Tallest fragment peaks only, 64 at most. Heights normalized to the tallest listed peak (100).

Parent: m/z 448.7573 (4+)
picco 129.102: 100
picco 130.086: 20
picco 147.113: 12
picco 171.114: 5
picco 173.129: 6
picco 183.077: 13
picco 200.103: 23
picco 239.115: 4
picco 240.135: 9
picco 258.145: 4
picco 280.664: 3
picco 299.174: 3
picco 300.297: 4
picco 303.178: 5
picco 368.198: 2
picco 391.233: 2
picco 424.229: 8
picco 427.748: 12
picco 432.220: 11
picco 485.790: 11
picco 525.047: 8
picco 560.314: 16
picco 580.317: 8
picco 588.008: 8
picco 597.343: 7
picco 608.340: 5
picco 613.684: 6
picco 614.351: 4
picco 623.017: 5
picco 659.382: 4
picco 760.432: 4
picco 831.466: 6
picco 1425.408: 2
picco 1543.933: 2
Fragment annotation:
  303.178 y3
  432.220 y4
  560.314 y5
  280.664 y5^2
  659.382 y6
  760.432 y7
  831.466 y8
  608.340 y12^2
Rank 1: LKPTHEGVVATVKEAGR, probability 0.90
Modifications: none
Elemental formula: C78H134N24O24
Error: -0.1 ppm
Explained intensity: 16%
Bonds covered: 7 of 16
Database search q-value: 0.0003
Protein: Nuclear receptor corepressor 2 (Ncor2, Q9WU42)

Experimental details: Species of origin: Mus musculus. Sample details: material: nuclear extract; extract: GFP-trap immunoprecipitate. Enzymatic digestion was performed using trypsin. Spectra were recorded on Q Exactive HF-X using HCD fragmentation.